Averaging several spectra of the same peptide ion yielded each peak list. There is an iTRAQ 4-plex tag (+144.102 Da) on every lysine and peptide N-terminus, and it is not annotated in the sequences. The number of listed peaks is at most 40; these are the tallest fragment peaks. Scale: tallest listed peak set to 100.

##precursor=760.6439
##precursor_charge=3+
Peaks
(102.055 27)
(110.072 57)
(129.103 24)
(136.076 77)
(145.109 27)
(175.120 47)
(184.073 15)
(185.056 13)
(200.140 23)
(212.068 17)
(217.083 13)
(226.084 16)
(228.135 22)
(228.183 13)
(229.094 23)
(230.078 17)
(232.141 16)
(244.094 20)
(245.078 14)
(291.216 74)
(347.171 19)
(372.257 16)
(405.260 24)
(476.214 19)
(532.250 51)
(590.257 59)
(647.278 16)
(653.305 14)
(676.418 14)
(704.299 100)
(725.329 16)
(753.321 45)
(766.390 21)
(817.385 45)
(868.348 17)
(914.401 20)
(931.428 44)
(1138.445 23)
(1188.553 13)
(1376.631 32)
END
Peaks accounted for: 175.120 (y1), 532.250 (y4), 647.278 (y5), 704.299 (y6), 817.385 (y7), 931.428 (y8), 232.141 (b1), 347.171 (b2), 476.214 (b3), 590.257 (b4), 753.321 (b5), 868.348 (b6), 914.401 (y8-NH3), 1138.445 (b9-H3PO4), 725.329 (a5), 200.140 (NL-CO internal), 217.083 (DE-CO internal), 226.084 (EN-H2O internal), 228.135 (NL internal), 230.078 (DN internal), 244.094 (EN internal), 245.078 (DE internal), 102.055 (imm. E), 136.076 (imm. Y), 145.109 (intact tag)
Plausible peptides:
#1 SDENYDS[Phospho]SNLNLGDNQDR [low, 60%]
#2 SDENYDSS[Phospho]NLNLGDNQDR [low, 40%]

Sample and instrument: Taxonomy: Plasmodium falciparum. The fragments were produced by HCD.